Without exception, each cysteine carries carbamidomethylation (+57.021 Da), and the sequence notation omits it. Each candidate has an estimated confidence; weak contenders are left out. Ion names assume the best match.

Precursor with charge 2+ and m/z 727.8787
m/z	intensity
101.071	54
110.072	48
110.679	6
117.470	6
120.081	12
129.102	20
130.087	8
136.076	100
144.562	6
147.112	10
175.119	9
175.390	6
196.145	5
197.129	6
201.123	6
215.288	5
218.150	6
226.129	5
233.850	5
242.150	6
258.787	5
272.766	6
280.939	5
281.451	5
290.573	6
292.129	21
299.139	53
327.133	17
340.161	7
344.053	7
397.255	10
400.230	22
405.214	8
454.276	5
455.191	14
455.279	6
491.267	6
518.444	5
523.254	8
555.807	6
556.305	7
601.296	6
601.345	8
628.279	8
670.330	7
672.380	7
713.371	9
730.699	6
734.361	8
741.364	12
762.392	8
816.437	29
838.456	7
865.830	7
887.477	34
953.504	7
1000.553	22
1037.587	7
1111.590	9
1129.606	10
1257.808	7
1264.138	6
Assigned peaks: 136.076: imm(Y) | 101.071: imm(Q) | 299.139: a2 | 110.072: imm(H) | 887.477: y9 | 816.437: y8 | 1000.553: y10 | 292.129: int. YQ | 129.102: y1-H2O | 327.133: b2 | 455.191: b3 | 120.081: imm(F) | 397.255: y3 | 147.112: y1 | 1111.590: y11-NH3 | 130.087: y1-NH3 | 601.345: y5 | 405.214: int. YQL | 672.380: y6 | 556.305: y11-H2O²⁺ M+1 | 555.807: y11-H2O²⁺ | 242.150: int. QL | 454.276: y4
Shortlist:
  YYQLASGAFGHIK, confident
Modified residues: none; Formula: C69H99N17O18; Calculated monoisotopic mass: 1453.7354 Da; Precursor mass error: +5.1 ppm; Backbone bonds with an ion: 9 of 12; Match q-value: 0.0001; From protein: Programmed cell death 6-interacting protein (pdcd6ip, A0A8P4KID1); Location: 151-163; Order not fixed by the main ion series: S6-G7, H11-I12

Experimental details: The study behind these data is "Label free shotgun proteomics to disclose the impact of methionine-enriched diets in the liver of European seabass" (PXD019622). The sample was prepared from Dicentrarchus labrax. Sample details: material: liver; time: 85 days of feeding. Cleavage enzyme: trypsin. Run on Q Exactive.